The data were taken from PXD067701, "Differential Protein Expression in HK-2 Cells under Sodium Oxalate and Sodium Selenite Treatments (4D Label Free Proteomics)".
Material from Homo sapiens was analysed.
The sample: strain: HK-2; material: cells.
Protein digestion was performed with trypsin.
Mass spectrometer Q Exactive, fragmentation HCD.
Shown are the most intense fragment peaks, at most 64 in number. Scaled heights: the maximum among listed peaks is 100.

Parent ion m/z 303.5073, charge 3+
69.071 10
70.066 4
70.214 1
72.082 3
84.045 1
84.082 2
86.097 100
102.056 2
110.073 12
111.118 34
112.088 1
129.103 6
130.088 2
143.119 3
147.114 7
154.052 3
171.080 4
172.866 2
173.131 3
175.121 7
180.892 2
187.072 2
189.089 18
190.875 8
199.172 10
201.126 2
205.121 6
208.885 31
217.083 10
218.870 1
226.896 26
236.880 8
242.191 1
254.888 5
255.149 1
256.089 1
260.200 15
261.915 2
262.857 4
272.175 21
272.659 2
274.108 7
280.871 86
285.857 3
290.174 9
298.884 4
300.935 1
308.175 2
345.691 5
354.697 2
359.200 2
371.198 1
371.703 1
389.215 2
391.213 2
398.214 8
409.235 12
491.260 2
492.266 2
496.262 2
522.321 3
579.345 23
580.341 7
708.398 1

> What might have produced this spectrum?
ISEGLHPR [99%]

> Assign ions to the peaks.
- 70.066: imm P
- 84.045: imm E-H2O
- 86.097: imm L/I
- 102.056: imm E
- 110.073: imm H
- 112.088: imm R-NH3
- 173.131: a2
- 175.121: y1
- 201.126: b2
- 205.121: y3++
- 255.149: y2-NH3
- 272.175: y2
- 274.108: internal SEG
- 290.174: y5++
- 308.175: internal GLH
- 345.691: y6-H2O++
- 354.697: y6++
- 398.214: y7++
- 409.235: y3
- 522.321: y4
- 579.345: y5

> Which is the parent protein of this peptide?
T-complex protein 1 subunit zeta (CCT6A, P40227), residues 110 to 117 (other genes whose proteins hold it: 1).

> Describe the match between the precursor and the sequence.
The calculated m/z comes out at 303.5031, for an error of +13.7 ppm.

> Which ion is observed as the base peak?
What appears at m/z 86.097 is imm L/I, namely the immonium ion of leucine or isoleucine.

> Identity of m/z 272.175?
What appears at m/z 272.175 is y2, namely the last 2 residues (PR), charge 1+.